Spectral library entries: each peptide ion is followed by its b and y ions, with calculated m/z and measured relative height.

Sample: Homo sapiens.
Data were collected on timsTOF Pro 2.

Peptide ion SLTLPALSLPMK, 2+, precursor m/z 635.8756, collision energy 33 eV
375.206/54 (y3)
415.255/100 (b4)
488.290/28 (y4)
688.406/44 (y6)
759.443/43 (y7)
856.496/23 (y8)
1070.628/29 (y10)
1124.638/12 (b11)

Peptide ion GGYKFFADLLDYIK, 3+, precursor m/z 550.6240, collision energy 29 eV
260.197/18 (y2)
423.260/35 (y3)
538.287/100 (y4)
553.277/40 (b5)
651.371/11 (y5)
700.345/9 (b6)
768.411/21 (y12++)
771.382/37 (b7)
879.482/11 (y7)
886.409/41 (b8)
950.519/9 (y8)

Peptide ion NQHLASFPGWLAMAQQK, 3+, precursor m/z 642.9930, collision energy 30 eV
380.168/40 (b3)
474.267/23 (y4)
493.252/10 (b4)
605.308/29 (y5)
676.345/100 (y6)
789.429/22 (y7)
798.389/52 (b7)
952.464/12 (b9)
1138.543/11 (b10)

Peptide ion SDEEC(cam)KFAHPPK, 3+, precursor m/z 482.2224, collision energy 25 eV
244.166/88 (y2)
332.109/69 (b3)
341.218/57 (y3)
412.742/33 (y7++)
461.151/77 (b4)
492.758/30 (y8++)
557.279/18 (y9++)
621.800/80 (y10++)
679.314/53 (y11++)
696.383/100 (y6)
824.478/26 (y7)
1113.551/68 (y9)

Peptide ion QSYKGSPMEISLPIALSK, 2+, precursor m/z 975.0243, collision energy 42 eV
234.145/27 (y2)
347.229/28 (y3)
379.161/41 (b3)
418.266/39 (y4)
507.256/63 (b4)
531.350/35 (y5)
628.403/60 (y6)
651.310/66 (b6)
828.519/100 (y8)
879.403/27 (b8)
941.603/34 (y9)
1121.530/56 (b10)
1201.686/36 (y11)
1298.739/56 (y12)
1321.646/24 (b12)
1385.771/29 (y13)
1442.792/79 (y14)
1602.820/41 (b15)

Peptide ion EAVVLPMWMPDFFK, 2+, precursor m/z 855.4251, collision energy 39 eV
300.155/71 (b3)
653.329/29 (y5)
784.370/68 (y6)
1101.490/29 (y8)
1198.542/32 (y9)
1311.626/100 (y10)

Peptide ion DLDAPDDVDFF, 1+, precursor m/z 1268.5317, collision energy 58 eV
344.145/83 (b3)
415.182/64 (b4)
428.182/43 (y3)
512.235/47 (b5)
627.262/11 (b6)
742.289/74 (b7)
841.357/83 (b8)
854.357/100 (y7)
925.394/42 (y8)
956.384/79 (b9)
1040.421/44 (y9)
1103.453/75 (b10)

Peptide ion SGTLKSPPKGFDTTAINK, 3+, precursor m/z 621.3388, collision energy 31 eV
246.108/50 (b3)
261.156/25 (y2)
359.193/18 (b4)
374.240/36 (y3)
445.277/55 (y4)
477.274/38 (b10++)
487.287/18 (b5)
547.796/34 (y10++)
550.809/34 (b11++)
574.320/59 (b6)
596.322/58 (y11++)
608.322/46 (b12++)
644.848/45 (y12++)
647.372/48 (y6)
671.372/25 (b7)
688.364/20 (y13++)
752.412/25 (y14++)
762.399/34 (y7)
808.954/47 (y15++)
858.452/25 (b17++)
896.520/9 (b9)
909.468/100 (y8)
966.489/34 (y9)
1094.584/9 (y10)
1215.637/12 (b12)
1316.684/23 (b13)

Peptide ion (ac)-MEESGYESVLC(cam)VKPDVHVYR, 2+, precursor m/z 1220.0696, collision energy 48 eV
574.310/30 (y4)
673.378/51 (y5)
739.260/72 (b6)
868.303/85 (b7)
885.458/100 (y7)
1013.553/89 (y8)
1385.736/23 (y11)

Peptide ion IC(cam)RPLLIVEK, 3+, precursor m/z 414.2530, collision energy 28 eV
276.155/15 (y2)
430.223/100 (b3)
488.308/31 (y4)
527.276/26 (b4)
564.334/22 (y9++)
640.360/59 (b5)
753.444/25 (b6)
811.529/31 (y7)
866.528/41 (b7)

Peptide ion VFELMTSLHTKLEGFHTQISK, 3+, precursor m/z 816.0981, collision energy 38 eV
247.144/96 (b2)
357.201/72 (y6++)
376.187/51 (b3)
475.287/28 (y4)
489.271/79 (b4)
576.335/42 (y5)
620.311/69 (b5)
694.880/23 (y12++)
713.394/12 (y6)
763.410/31 (y13++)
765.405/42 (b13++)
808.391/31 (b7)
863.468/51 (y15++)
913.992/100 (y16++)
917.484/68 (y8)
979.512/41 (y17++)
1036.054/57 (y18++)
1046.526/51 (y9)
1100.575/13 (y19++)
1107.075/27 (b19++)
1159.582/28 (b10)
1159.611/22 (y10)
1174.109/94 (y20++)
1287.706/42 (y11)

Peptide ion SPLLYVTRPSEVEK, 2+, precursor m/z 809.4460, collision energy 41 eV
298.176/77 (b3)
411.260/45 (b4)
504.266/15 (y4)
574.324/49 (b5)
688.351/18 (y6)
945.500/19 (y8)
1044.568/15 (y9)
1207.632/100 (y10)
1243.668/34 (b11)
1320.716/62 (y11)